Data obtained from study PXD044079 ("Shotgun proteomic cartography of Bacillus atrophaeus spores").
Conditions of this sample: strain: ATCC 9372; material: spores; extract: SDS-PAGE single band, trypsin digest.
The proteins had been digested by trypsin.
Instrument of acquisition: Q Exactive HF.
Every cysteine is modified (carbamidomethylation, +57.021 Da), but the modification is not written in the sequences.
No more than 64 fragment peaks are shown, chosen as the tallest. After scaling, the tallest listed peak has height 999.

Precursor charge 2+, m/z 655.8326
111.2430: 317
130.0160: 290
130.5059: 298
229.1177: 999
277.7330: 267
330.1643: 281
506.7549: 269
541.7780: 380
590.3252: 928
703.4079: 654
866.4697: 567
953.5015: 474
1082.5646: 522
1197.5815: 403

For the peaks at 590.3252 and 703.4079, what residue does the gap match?
The residue mass of leucine or isoleucine (L/I) is 113.0841, which matches the gap of 113.0827.

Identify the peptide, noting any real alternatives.
IDESYLSNNKK 99%

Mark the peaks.
b2 229.12
y5 590.33
y6 703.41
y7 866.47
y8 953.50
y10 1197.58
y9(2+) 541.78
a3 330.16

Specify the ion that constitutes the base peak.
m/z 229.1177, ion b2, the first 2 residues (ID), charge 1+.

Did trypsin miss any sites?
Number missed: 1, directly after K10.

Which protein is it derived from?
Signal peptidase I (BATR1942_04970, A0ABM5LVM0), residues 117 to 127.